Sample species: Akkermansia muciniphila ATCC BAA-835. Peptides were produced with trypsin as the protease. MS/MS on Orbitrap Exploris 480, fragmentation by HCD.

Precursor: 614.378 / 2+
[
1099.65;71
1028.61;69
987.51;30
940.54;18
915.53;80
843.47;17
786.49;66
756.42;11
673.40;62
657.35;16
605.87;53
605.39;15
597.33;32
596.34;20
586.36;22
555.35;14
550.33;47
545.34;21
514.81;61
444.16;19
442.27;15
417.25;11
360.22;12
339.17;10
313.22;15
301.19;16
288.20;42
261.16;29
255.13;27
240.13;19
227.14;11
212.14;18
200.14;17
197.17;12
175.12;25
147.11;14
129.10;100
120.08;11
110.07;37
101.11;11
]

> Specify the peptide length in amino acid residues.
A total of 10 residues.

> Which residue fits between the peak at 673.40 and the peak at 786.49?
The match is leucine or isoleucine (L/I): gap 113.09, residue mass 113.08.

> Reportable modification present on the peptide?
No.

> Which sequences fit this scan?
#1 KALEIQKELR: confident

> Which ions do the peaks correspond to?
y1 175.12, y2 288.20, y3 417.25, y4 545.34, y5 673.40, y6 786.49, y7 915.53, y8 1028.61, y8++ 514.81, y9 1099.65, y9++ 550.33, b2 200.14, b3 313.22, b4 442.27, b5 555.35, b8 940.54, a1 101.11, prec-NH3++ 605.87